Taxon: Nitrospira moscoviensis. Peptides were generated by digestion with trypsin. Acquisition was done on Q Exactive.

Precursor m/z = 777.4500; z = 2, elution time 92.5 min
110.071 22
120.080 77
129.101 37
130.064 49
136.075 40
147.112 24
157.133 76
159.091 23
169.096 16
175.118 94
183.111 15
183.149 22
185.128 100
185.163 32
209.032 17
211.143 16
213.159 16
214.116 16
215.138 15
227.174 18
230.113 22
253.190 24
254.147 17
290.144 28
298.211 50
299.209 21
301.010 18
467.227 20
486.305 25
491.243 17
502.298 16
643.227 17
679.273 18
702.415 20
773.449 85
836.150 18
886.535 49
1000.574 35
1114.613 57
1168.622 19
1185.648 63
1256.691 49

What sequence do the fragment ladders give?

The uncharged mass of the precursor at m/z 777.4500 (2+) is 1552.885 Da.

y fragments, read from the C-terminus, starting with one water and one proton (19.018):
y1 175.118: +156.100 = R
y2 290.144: +115.026 = D
y4 502.298: +212.154 = tentatively L/I + V, order unknown
y6 702.415: +200.117 = tentatively L/I + S, or T + V, order unknown
y7 773.449: +71.034 = A
y8 886.535: +113.086 = L/I
y9 1000.574: +114.039 = N
y10 1114.613: +114.039 = N
y11 1185.648: +71.035 = A
y12 1256.691: +71.043 = A
Step from the last y ion to MH+: 297.20 = an unassigned stretch

b ladder from the N-terminus, baseline proton = 1.007:
b2 185.128: +184.121 = tentatively A + L/I, order unknown
b3 298.211: +113.083 = L/I

Putting the steps together: <gap 184.121>LAANNLA<gap 200.117><gap 212.154>DR. This is not a full sequence. I and L are not distinguished.

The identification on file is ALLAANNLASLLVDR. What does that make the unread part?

AL accounts for the 184.121 gap (calc. 184.121).
SL accounts for the 200.117 gap (calc. 200.116).
LV accounts for the 212.154 gap (calc. 212.152).
Calculated mass 1552.894 Da; observed 1552.885 Da.

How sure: 0.99
Interpreted peaks: b2 at 185.128; y1 at 175.118; y7 at 773.449; a2 at 157.133; y11 at 1185.648; y10 at 1114.613; b3 at 298.211; y12 at 1256.691; y8 at 886.535; y9 at 1000.574; internal LV-CO at 185.163; y2 at 290.144; y6 at 702.415; y11-NH3 at 1168.622; internal LL at 227.174; internal LV at 213.159; y4 at 502.298